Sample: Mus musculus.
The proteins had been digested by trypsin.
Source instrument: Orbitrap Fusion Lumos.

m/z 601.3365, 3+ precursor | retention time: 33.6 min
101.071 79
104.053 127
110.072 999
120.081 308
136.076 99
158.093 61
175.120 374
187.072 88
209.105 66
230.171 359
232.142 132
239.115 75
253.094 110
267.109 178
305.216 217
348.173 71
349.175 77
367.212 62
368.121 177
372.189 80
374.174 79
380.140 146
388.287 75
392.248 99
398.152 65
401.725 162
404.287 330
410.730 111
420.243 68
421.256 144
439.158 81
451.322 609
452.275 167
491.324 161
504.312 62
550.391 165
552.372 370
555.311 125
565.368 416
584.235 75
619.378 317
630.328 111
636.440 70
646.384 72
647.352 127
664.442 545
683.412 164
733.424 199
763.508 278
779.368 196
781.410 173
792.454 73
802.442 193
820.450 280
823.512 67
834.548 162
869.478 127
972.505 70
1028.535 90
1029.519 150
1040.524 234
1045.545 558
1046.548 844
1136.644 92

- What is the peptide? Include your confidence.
  [+304.2071]-VSQNSLGEMTK[+304.2071]
P(correct): 0.90

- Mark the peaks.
  101.07 Imm-Q; 104.05 Imm-M; 305.22 intact tag; 372.19 int. NSLG; 404.29 b1; 451.32 y1; 491.32 b2; 552.37 y2; 619.38 b3; 647.35 y9-H2O++; 683.41 y3; 733.42 b4; 792.45 a5; 802.44 b5-H2O; 820.45 b5; 869.48 y5

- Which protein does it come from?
  Kinase D-interacting substrate of 220 kDa (Kidins220, E9Q9B7), residues 881 to 891; the same sequence is also encoded elsewhere (other genes: 1).

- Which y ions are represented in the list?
  y1, y2, y3 and y5.

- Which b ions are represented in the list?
  b1, b2, b3, b4 and b5.